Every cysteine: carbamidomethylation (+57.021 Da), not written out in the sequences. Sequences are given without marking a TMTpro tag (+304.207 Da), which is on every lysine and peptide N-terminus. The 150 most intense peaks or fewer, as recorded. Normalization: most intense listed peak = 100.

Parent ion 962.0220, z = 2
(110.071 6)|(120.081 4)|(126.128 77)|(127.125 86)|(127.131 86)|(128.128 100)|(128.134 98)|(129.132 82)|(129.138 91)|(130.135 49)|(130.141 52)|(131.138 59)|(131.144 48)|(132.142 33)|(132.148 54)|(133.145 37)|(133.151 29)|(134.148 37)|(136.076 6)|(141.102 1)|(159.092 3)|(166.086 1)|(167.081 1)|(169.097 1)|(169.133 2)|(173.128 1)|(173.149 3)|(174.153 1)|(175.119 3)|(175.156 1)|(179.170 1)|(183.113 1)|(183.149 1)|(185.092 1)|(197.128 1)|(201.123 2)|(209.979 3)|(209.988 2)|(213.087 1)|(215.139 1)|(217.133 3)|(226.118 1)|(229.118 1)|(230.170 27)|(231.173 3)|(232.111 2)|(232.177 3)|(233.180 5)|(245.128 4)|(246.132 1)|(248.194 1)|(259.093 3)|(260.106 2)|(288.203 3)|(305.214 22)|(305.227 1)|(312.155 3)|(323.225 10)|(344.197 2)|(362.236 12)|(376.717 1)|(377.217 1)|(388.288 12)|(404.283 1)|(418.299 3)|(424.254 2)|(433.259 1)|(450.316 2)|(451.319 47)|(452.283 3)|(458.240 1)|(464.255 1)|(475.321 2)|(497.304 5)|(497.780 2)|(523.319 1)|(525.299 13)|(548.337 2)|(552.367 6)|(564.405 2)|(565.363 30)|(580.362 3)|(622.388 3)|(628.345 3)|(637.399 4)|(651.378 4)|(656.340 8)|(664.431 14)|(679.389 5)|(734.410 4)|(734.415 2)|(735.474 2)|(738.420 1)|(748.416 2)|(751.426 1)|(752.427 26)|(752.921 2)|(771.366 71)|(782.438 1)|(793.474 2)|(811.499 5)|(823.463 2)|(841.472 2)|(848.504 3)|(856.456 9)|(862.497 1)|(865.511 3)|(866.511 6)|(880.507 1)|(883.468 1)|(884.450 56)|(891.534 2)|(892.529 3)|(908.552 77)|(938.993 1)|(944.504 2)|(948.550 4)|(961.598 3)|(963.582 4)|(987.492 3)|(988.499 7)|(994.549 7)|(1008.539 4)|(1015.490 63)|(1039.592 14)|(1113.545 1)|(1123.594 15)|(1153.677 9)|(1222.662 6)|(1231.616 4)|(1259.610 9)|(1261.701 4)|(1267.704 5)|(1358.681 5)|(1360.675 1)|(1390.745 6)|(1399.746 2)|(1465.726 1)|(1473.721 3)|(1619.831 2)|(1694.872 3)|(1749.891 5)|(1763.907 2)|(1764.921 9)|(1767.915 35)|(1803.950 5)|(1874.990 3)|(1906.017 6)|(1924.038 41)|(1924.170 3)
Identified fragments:
| m/z | ion |
|---|---|
| 120.08 | imm(F) |
| 126.13 | reporter ion |
| 127.13 | reporter ion |
| 127.13 | reporter ion |
| 128.13 | reporter ion |
| 128.13 | reporter ion |
| 129.13 | reporter ion |
| 129.14 | reporter ion |
| 130.14 | reporter ion |
| 130.14 | reporter ion |
| 131.14 | reporter ion |
| 131.14 | reporter ion |
| 132.14 | reporter ion |
| 132.15 | reporter ion |
| 133.15 | reporter ion |
| 133.15 | reporter ion |
| 134.15 | reporter ion |
| 136.08 | imm(Y) |
| 201.12 | internal DL-28 |
| 217.13 | internal PF-28 |
| 229.12 | internal DL |
| 245.13 | internal PF |
| 246.13 | internal PF isotope |
| 305.21 | intact tag |
| 344.20 | internal PFV |
| 362.24 | b1 |
| 451.32 | y1 |
| 458.24 | internal PFVN |
| 497.30 | a2 |
| 525.30 | b2 |
| 548.34 | y2-17 |
| 565.36 | y2 |
| 628.35 | a3 |
| 656.34 | b3 |
| 664.43 | y3 |
| 771.37 | b4 |
| 811.50 | y4 |
| 856.46 | a5 |
| 884.45 | b5 |
| 891.53 | y5-17 |
| 892.53 | y5-17 isotope |
| 908.55 | y5 |
| 987.49 | a6 |
| 1015.49 | b6 |
| 1039.59 | y6 |
| 1231.62 | a8 |
| 1259.61 | b8 |
| 1267.70 | y8 |
| 1358.68 | b9 |
ID: GYMDLMPFVNK, 0.99
Theoretical neutral mass: 1922.0291 Da | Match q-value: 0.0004 | From protein: Thioredoxin-like protein 1 (TXNL1, A0A9F2N5L5) | Precursor neutral mass: 1922.029 Da | Order not fixed by the main ion series: none

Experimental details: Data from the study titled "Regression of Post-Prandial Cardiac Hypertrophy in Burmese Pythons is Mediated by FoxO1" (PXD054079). Taxon: Python bivittatus. Experimental condition: material: heart ventricle tissue; mixed: pooled feeding timepoints (TMT multiplex). Enzymatic digestion was performed using trypsin. The mass spectrometer used for acquisition was Q Exactive HF-X. Multiply charged fragments may be listed at their singly charged m/z, since the data were charge-deconvoluted.